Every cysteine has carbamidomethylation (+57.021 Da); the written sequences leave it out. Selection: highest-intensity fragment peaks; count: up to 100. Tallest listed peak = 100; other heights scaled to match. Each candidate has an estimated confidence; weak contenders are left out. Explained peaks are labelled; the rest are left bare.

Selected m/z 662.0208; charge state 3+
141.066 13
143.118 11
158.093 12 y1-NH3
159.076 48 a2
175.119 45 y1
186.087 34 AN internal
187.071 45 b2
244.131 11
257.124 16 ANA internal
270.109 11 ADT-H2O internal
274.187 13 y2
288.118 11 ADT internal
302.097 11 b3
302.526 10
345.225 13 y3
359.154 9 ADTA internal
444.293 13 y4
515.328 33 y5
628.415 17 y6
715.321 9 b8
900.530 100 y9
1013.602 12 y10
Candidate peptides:
  DADTAAAVANAIGSQLAVAVR (confidence 99%)
Modified residues: none | Elemental formula: C83H142N26O30 | Monoisotopic mass: 1983.0385 Da | Precursor mass error: +1.0 ppm | Backbone bonds with an ion: 11 of 20 | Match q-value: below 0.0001 | Precursor neutral mass: 1983.041 Da | Residues the ladder does not order: D1-A2, T4-V8, A9-A11, G13-Q15

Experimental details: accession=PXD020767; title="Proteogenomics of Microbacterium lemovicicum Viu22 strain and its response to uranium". Source organism: Microbacterium sp. LEw-1055. Proteins separated by SDS-PAGE, bands sliced and digested with trypsin; peptides analysed by nanoLC-MS/MS on a Q Exactive HF with a 180-min gradient. Sample details: strain: Viu22. The digesting enzyme was trypsin. The mass spectrometer was Q Exactive HF.